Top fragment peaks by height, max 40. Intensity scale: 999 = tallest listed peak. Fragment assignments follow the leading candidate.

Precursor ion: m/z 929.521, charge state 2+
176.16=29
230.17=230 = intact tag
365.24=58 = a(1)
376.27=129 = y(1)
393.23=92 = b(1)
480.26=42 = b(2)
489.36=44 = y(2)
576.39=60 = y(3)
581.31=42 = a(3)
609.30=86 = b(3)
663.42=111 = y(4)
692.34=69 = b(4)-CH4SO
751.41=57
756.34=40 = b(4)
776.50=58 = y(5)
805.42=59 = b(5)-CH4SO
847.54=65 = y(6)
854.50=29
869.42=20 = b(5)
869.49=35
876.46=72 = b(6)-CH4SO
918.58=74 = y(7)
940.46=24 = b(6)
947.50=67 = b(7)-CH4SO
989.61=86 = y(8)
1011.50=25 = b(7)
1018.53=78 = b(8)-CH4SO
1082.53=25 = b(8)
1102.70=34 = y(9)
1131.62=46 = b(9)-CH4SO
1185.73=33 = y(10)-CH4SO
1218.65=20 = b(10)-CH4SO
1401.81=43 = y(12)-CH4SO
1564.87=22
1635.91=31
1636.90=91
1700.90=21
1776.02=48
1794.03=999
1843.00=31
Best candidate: (tmt)-YSEM(ox)IAAAISSLK(tmt), confident
Mods: a TMT 6/10/11-plex tag on the N-terminus, oxidation on M4 and a TMT 6/10/11-plex tag on K13
Protein match: H15 domain-containing protein (NEMVEDRAFT_v1g29793, A7SLB2)
Precursor neutral mass: 1857.027 Da

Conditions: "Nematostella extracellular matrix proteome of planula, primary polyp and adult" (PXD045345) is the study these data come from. The biological source of the sample is Nematostella vectensis. Experimental condition: material: decellularized mesoglea (extracellular matrix). Cleavage enzyme: trypsin. Which instrument? Q Exactive.